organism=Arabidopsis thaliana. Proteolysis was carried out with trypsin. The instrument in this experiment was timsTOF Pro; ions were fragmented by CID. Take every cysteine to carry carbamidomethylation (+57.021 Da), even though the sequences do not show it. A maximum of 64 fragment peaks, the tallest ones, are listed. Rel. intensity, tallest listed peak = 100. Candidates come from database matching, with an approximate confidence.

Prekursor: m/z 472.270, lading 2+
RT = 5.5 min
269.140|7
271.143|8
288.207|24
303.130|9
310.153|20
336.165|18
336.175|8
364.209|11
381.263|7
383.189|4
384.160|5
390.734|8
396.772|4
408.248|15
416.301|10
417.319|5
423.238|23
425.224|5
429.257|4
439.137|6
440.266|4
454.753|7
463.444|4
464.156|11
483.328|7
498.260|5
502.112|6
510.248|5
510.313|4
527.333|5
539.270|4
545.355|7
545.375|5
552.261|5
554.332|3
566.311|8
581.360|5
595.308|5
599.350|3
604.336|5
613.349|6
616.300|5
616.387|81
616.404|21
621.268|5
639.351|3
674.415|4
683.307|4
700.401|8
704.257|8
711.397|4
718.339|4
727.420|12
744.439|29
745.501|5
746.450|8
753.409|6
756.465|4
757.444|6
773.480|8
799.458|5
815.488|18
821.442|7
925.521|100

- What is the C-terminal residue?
  Arginine [R].

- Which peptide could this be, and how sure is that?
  {"QAQAEKIR": "99%"}

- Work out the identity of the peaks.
  * 288.207 = y2
* 416.301 = y3
* 545.355 = y4
* 616.387 = y5
* 744.439 = y6
* 815.488 = y7
* 408.248 = y7^2+
* 527.333 = y4-18
* 599.350 = y5-17
* 727.420 = y6-17
* 364.209 = y6-17^2+
* 310.153 = b3-18
* 271.143 = int AQA

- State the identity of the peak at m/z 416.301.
  mz=416.301; ion=y3; description=the last 3 residues (KIR), charge 1+